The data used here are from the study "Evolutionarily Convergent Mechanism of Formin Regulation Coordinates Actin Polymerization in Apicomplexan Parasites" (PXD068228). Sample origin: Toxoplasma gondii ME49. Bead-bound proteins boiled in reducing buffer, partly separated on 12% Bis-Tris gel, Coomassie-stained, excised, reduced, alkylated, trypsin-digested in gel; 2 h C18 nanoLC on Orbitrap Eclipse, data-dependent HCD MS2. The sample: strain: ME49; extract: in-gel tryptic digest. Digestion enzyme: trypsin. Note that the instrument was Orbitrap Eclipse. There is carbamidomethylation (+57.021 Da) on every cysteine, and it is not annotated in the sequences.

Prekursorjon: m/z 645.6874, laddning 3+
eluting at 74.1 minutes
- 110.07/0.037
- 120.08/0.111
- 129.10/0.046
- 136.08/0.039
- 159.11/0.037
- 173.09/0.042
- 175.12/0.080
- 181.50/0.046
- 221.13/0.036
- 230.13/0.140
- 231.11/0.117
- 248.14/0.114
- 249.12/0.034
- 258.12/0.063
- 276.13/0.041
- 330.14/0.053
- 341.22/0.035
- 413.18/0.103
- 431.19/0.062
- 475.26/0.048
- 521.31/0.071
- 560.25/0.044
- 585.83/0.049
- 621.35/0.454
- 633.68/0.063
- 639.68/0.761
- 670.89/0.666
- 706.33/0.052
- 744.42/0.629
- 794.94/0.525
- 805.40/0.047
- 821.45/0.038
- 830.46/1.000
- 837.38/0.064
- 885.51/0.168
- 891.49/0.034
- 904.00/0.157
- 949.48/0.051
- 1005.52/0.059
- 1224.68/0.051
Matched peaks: 120.08 = Imm-F | 173.09 = internal AT | 175.12 = y1 | 221.13 = internal TF-28 | 231.11 = internal TF-18 | 248.14 = a2 | 249.12 = internal TF | 258.12 = b2-18 | 276.13 = b2 | 330.14 = b3-17 | 431.19 = b4-17 | 475.26 = y4 | 521.31 = y9^2 | 585.83 = y10^2 | 621.35 = y11^2 | 639.68 = parent-18^3 | 670.89 = y12^2 | 744.42 = y13^2 | 794.94 = y14^2 | 821.45 = y15-18^2 | 830.46 = y15^2 | 885.51 = y8 | 904.00 = y16^2 | 1224.68 = y11-17
Sequence: QFATFVAERPSLLQTAR (confidence 99%)
Formula: C87H139N25O25 | Matched intensity: 86% | Bonds covered: 11 of 16 | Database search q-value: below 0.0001 | Protein: ATP-dependent RNA helicase (TGME49_251480, S8EW15) | Precursor neutral mass: 1934.040 Da